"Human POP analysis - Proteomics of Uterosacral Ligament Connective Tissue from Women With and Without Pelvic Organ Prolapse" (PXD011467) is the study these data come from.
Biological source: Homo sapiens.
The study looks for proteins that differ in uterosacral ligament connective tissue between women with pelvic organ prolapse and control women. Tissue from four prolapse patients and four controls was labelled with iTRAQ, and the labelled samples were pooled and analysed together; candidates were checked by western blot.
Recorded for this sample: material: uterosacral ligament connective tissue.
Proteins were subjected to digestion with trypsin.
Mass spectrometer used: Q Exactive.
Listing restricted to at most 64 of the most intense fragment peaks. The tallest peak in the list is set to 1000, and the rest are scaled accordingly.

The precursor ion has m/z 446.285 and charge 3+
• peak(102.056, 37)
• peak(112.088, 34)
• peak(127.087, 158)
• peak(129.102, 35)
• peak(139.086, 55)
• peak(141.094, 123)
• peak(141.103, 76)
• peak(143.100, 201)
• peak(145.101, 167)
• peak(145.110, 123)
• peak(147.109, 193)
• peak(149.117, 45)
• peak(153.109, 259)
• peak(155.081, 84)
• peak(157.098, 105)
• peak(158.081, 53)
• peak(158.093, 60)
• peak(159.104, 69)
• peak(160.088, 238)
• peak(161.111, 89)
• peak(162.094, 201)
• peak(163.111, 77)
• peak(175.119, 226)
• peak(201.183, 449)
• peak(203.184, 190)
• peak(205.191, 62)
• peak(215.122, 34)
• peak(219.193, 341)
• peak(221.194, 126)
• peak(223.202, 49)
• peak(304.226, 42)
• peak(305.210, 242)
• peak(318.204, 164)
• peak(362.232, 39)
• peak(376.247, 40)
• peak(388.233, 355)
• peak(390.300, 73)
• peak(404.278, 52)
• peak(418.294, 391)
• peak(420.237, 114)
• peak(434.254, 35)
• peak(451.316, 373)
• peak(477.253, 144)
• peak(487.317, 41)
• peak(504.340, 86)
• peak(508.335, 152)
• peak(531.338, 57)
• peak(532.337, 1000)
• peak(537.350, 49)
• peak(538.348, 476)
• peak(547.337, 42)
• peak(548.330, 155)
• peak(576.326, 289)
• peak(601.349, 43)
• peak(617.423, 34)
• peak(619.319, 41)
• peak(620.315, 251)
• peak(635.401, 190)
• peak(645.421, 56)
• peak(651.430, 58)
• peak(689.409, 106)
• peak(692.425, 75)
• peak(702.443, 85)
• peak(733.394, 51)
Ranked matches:
- (itraq8)-LNIGPSK(itraq8), 99%
Mods: an iTRAQ 8-plex tag on the N-terminus and an iTRAQ 8-plex tag on K7; Chemical formula: C46[13C]14H105N15[15N]2O16; Matched intensity: 35%; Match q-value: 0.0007; Precursor neutral mass: 1335.833 Da
Annotated peaks: y1 at 451.316; y2 at 538.348; y3 at 635.401; y3^2 at 318.204; y4 at 692.425; b1 at 418.294; b2 at 532.337; b3 at 645.421; b4 at 702.443; a1 at 390.300; a2 at 504.340; a3 at 617.423; tag ion at 305.210